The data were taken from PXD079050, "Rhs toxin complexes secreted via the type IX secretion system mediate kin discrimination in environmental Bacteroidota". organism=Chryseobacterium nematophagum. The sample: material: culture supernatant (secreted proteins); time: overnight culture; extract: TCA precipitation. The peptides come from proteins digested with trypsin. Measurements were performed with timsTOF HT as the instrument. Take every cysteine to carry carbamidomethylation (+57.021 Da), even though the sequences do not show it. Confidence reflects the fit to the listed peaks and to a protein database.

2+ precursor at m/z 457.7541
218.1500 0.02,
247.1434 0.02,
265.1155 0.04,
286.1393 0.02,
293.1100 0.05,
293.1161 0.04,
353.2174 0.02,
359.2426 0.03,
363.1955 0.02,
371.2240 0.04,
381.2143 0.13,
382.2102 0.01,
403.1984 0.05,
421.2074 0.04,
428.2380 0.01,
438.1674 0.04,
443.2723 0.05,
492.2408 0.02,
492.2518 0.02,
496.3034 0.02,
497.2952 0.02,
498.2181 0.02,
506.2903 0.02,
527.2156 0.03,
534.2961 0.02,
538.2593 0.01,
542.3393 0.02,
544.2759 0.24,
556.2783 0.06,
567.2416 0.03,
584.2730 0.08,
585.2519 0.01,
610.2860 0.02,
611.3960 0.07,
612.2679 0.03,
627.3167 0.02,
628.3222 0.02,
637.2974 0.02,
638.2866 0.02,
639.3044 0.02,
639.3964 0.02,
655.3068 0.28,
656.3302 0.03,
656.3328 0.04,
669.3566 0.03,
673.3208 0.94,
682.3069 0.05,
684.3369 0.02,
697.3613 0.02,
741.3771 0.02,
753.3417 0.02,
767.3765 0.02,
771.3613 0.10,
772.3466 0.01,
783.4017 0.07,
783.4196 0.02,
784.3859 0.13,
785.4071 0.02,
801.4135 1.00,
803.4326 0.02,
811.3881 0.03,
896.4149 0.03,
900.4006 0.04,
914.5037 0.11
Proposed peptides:
1. IKEYYAK | 99%
Formula: C44H67N9O12 | Calculated mass: 913.4909 Da | Error: +3.0 ppm | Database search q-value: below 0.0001 | Stretches of unproven order: A6-K7
Interpreted peaks: y2 = 218.1500, internal EY = 293.1161, b3-H2O = 353.2174, b3 = 371.2240, y3 = 381.2143, internal KEY-H2O = 403.1984, internal KEY = 421.2074, internal EYYA = 527.2156, b4 = 534.2961, y4 = 544.2759, internal KEYY = 584.2730, y5-H2O = 655.3068, a5 = 669.3566, y5 = 673.3208, b5 = 697.3613, y6-H2O = 783.4017, y6-NH3 = 784.3859, y6 = 801.4135, prec = 914.5037